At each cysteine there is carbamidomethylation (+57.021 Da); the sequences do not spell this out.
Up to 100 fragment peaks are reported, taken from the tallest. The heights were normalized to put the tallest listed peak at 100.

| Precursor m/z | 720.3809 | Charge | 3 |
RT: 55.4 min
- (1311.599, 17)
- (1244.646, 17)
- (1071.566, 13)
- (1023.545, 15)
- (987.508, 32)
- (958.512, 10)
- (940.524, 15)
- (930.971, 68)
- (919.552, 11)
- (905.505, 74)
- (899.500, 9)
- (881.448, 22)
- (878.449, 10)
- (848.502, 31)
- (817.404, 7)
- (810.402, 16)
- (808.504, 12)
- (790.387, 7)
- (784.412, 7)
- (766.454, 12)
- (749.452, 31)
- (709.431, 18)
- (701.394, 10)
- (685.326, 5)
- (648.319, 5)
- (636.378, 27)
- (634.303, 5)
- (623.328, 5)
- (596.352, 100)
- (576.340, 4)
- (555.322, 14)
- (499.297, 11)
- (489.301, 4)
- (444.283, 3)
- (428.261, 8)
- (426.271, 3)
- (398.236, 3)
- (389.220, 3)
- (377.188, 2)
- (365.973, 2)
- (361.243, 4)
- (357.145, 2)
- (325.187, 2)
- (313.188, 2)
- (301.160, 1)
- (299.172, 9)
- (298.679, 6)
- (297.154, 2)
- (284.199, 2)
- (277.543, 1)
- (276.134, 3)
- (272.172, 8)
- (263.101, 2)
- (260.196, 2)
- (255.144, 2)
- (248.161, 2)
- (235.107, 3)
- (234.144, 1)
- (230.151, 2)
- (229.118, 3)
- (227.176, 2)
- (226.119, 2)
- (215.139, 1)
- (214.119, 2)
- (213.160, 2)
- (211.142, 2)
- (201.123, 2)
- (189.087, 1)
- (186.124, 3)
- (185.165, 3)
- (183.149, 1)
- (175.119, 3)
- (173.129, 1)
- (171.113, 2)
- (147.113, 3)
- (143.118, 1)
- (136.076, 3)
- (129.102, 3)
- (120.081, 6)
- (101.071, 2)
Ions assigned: 147.113 -> y(1)+, 248.161 -> y(2)+, 361.243 -> y(3)+, 489.301 -> y(4)+, 636.378 -> y(5)+, 749.452 -> y(6)+, 919.552 -> y(8)+, 1244.646 -> y(11)+, 881.448 -> y(16)++, 1023.545 -> y(19)++, 171.113 -> b(2)+, 299.172 -> b(3)+, 398.236 -> b(4)+, 1311.599 -> b(13)+, 129.102 -> y(1)-H2O+, 230.151 -> y(2)-H2O+, 685.326 -> b(7)-H2O+, 1071.566 -> b(11)-H2O+, 143.118 -> a(2)+, 389.220 -> internal-IFQ, 101.071 -> immonium Q, 120.081 -> immonium F
Candidate: LGQVGTM(ox)LVSSEAVIFQLTK and a sodium ion in place of a proton (+21.982 Da), position not fixed by the fragments (confidence 90%)
From protein: Isochorismatase-like domain-containing protein (PPAR00522_LOCUS15219, A0A7S0V9V2) | Position in protein: 156-175

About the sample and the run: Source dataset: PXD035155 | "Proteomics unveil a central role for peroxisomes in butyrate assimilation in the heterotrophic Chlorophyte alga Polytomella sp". Species: Polytomella sp. SAG 198.80. The peptides result from digestion with trypsin. The measurements were made on Q Exactive HF.